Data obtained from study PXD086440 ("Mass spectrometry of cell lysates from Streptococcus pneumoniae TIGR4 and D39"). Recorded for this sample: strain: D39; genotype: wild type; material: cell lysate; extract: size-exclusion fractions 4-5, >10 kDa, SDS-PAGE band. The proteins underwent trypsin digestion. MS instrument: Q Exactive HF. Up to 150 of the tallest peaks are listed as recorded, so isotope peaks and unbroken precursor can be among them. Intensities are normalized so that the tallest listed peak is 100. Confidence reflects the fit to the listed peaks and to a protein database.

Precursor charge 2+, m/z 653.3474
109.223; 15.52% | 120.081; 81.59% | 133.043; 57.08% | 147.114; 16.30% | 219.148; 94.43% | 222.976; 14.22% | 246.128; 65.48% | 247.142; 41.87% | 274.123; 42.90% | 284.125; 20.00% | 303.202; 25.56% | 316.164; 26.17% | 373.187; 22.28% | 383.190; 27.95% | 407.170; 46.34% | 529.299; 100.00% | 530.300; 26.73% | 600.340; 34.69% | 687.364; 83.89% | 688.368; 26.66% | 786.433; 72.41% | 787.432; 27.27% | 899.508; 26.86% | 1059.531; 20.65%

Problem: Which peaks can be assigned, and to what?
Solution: immonium F 120.081, immonium C(cam) 133.043, y1 147.114, a2 219.148, internal-C[+57.0215]L-CO 246.128, b2 247.142, internal-C[+57.0215]L 274.123, internal-PEG 284.125, y3 303.202, internal-VC[+57.0215]L 373.187, internal-PEGV 383.190, b3 407.170, y5 529.299, y5 isotope 530.300, y6 600.340, y7 687.364, y7 isotope 688.368, y8 786.433, y8 isotope 787.432, y9 899.508, y10 1059.531

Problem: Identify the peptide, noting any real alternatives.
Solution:
- FVC[+57.0215]LVSAPEGVK | 99%

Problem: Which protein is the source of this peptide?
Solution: Uracil phosphoribosyltransferase (upp, Q97RQ3, Streptococcus pneumoniae), residues 157 to 168.

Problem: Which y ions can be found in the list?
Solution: y1, y3, y5, y6, y7, y8, y9 and y10.

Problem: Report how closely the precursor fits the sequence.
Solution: That is an error of +0.3 ppm, since the calculated m/z is 653.3472.

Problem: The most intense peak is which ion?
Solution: The identity of the m/z 529.299 peak is y5: the last 5 residues (PEGVK), charge 1+.